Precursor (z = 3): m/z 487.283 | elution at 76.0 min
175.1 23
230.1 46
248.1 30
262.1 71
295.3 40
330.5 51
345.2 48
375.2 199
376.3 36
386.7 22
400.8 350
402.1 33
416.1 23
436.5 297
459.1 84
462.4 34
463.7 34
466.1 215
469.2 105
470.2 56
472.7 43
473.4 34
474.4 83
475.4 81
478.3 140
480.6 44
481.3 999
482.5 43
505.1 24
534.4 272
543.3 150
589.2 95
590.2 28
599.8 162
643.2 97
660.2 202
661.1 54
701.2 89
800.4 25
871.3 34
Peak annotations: y1 at 175.1 | y2 at 262.1 | y3 at 375.2 | y5 at 589.2 | y5++ at 295.3 | y6 at 660.2 | b4 at 701.2 | b5 at 800.4 | b5++ at 400.8 | b6 at 871.3 | b6++ at 436.5 | b8++ at 543.3 | b9++ at 599.8 | b8-H2O++ at 534.4 | b10++ or y6-NH3 at 643.2 | precursor-H2O+++ at 481.3 | y3 13C at 376.3 | y5 13C at 590.2 | y6 13C at 661.1
Possible peptides:
  [TMT6plex]-IENDVATILSR: 99%
Modifications: a TMT 6/10/11-plex tag on the N-terminus | Share of listed intensity explained: 72% | Bonds covered: 6 of 10 | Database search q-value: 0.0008 | Protein match: Actin-binding protein WASF1 (Wasf1, Q8R5H6) | Protein positions: 527-537 | Taxon: Mus musculus | Measured neutral mass: 1458.827 Da | Order not shown by the fragments: I1-D4, T7-I8

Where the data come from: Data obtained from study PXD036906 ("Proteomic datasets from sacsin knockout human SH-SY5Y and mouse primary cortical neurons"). Sampled organism(s): Mus musculus. Enzymatic digestion was performed using trypsin. How were the ions fragmented? By CID. Fragment tolerance: 0.5 m/z.